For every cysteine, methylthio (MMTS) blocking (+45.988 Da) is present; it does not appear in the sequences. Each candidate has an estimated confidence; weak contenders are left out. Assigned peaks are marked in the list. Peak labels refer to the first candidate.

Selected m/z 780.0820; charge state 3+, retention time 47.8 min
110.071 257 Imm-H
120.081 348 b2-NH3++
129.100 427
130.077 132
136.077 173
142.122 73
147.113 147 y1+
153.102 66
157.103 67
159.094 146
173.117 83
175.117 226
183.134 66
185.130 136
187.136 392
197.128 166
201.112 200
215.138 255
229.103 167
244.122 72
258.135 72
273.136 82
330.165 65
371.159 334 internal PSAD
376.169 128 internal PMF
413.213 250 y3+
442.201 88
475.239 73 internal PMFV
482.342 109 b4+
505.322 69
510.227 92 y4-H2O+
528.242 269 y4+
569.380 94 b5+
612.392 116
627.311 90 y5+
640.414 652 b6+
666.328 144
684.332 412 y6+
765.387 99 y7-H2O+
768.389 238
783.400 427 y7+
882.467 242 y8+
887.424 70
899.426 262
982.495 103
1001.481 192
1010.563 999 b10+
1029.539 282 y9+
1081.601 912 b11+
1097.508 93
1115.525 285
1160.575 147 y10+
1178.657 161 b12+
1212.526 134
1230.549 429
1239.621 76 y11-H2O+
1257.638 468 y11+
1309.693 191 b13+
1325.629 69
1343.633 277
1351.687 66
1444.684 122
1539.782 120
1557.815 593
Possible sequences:
1. RVIISAPSADAPMFVVGVN(+0.98)HEK	99%
Modifications: deamidation on N19
Chemical formula: C104H168N28O31S
Calculated monoisotopic mass: 2337.2151 Da
Matched intensity: 53%
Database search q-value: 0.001
Neutral mass: 2337.224 Da
Order not fixed by the main ion series: R1-I4, P7-D10, H20-E21

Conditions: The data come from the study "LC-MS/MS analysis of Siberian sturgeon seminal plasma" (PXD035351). Species of origin: Acipenser baerii. Conditions of this sample: material: seminal plasma; treatment: LH-RH injection. Protease for the digest: trypsin. Run on Orbitrap Exploris 480.